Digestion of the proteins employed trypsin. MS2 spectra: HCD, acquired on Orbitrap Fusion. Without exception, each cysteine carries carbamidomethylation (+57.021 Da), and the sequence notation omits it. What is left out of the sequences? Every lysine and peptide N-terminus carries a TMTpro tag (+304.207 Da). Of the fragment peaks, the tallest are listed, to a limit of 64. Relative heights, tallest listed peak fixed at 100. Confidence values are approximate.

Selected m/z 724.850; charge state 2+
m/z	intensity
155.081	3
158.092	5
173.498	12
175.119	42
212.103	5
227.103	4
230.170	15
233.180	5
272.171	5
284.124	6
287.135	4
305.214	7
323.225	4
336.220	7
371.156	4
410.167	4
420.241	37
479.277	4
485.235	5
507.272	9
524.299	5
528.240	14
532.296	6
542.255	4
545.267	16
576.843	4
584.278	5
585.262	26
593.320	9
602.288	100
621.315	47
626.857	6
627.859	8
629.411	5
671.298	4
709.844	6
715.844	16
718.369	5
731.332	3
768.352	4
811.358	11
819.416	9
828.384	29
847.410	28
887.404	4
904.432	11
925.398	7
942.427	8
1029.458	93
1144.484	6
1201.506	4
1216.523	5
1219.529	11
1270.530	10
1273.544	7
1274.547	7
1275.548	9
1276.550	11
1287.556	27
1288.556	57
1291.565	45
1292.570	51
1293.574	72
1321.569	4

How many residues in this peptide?
Its length is 11 residues.

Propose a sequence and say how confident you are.
DSNPEGPGSER
Est. probability: 99%
Alternative assignments: none close

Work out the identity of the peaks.
GP internal: 155.081
y1-NH3: 158.092
y1: 175.119
NP internal: 212.103
PE internal: 227.103
PEG internal: 284.124
y2-NH3: 287.135
tag ion: 305.214
PGSE internal: 371.156
b1: 420.241
a2: 479.277
b2: 507.272
y5-NH3: 528.240
y5: 545.267
y6-H2O: 584.278
y6-NH3: 585.262
a3: 593.320
y6: 602.288
b3: 621.315
p-H2O++: 715.844
b4: 718.369
y7: 731.332
y8-NH3: 811.358
a5: 819.416
y8: 828.384
b5: 847.410
b6-NH3: 887.404
b6: 904.432
y9-NH3: 925.398
y9: 942.427
y10: 1029.458

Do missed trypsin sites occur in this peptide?
Count: 0.